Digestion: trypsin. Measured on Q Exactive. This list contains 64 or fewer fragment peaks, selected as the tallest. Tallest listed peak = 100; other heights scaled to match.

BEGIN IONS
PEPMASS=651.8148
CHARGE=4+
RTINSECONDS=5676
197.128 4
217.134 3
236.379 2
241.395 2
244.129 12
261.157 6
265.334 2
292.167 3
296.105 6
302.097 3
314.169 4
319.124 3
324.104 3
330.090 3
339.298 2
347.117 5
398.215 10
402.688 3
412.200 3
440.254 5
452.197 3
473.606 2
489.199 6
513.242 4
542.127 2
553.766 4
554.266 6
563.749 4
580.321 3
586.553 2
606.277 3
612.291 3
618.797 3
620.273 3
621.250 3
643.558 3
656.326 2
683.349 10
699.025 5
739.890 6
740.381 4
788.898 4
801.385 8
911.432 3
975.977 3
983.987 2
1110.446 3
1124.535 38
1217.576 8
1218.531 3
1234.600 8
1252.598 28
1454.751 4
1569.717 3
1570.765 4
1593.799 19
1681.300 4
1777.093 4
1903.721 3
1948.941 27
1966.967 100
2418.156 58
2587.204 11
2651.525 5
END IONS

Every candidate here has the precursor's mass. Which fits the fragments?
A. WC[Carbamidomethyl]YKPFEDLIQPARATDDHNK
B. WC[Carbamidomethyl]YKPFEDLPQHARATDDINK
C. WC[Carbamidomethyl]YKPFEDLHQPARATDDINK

The peptide is WC[Carbamidomethyl]YKPFEDLIQPARATDDHNK (A). Matched b and y fragment ions: 15 for A, 11 for B and 11 for C.

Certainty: very high
Peak annotations:
ion	m/z
y2-NH3	244.129
y2	261.157
int. YK	292.167
int. C[Carbamidomethyl]Y-CO	296.105
a2	319.124
int. C[Carbamidomethyl]Y	324.104
b2	347.117
y3	398.215
int. C[Carbamidomethyl]YK	452.197
int. PFED	489.199
y4	513.242
y10-H2O^2	553.766
y10-NH3^2	554.266
b9^2	620.273
b4-NH3	621.250
y17^3	656.326
y12^2	683.349
y18^3	699.025
y13^2	739.890
y17^2	983.987
y10	1124.535
y11-H2O	1234.600
y11	1252.598
y14	1593.799
y17-H2O	1948.941
y17	1966.967
y20	2418.156